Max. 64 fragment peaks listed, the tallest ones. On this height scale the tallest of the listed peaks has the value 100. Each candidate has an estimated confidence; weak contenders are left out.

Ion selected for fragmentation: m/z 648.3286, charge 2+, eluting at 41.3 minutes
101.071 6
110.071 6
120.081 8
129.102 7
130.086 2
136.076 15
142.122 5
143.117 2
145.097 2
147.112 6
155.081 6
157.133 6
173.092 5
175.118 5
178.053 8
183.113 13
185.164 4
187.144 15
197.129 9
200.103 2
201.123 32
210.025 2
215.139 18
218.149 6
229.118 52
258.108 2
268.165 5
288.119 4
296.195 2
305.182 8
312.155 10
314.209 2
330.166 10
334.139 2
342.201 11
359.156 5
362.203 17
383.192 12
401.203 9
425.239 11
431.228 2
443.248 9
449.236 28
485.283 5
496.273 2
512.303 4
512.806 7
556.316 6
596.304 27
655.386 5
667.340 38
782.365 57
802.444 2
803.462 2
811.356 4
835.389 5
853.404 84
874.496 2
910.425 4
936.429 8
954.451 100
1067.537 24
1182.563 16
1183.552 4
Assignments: 120.081: F immonium | 129.102: y1-H2O | 130.086: y1-NH3 | 145.097: internal-TA-CO | 147.112: y1 | 155.081: internal-TA-H2O | 173.092: internal-TA | 187.144: internal-IT-CO | 197.129: internal-IT-H2O | 201.123: a2 | 215.139: internal-IT | 218.149: y2 | 229.118: b2 | 258.108: internal-ADA | 288.119: internal-TAD | 305.182: y3 | 312.155: internal-DIT-H2O | 314.209: a3 | 330.166: internal-DIT | 334.139: internal-DAF | 342.201: b3 | 359.156: internal-TADA | 362.203: y4 | 401.203: internal-DITA | 425.239: b4-H2O | 431.228: y5-H2O | 443.248: b4 | 449.236: y5 | 496.273: b5-H2O | 596.304: y6 | 667.340: y7 | 782.365: y8 | 835.389: y9-H2O | 853.404: y9 | 954.451: y10 | 1067.537: y11 | 1182.563: y12
Candidates, best first:
#1 LDITADAFSGSAK (0.99)
Mods: none
Formula: C56H90N14O21
Calculated mass: 1294.6405 Da
Error: +1.7 ppm
Matched intensity: 82%
Bond coverage: 12 of 12
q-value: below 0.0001
Protein match: Large ribosomal subunit protein uL15 (rplO, A0A9R0NRC2)
Species: Amycolatopsis mediterranei
Neutral mass: 1294.643 Da
Order not fixed by the main ion series: none

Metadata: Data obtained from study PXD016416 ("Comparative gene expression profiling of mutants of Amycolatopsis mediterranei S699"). Sample species: Amycolatopsis mediterranei S699. Experimental condition: material: cells. The digest was prepared with trypsin. The measurements were made on Q Exactive.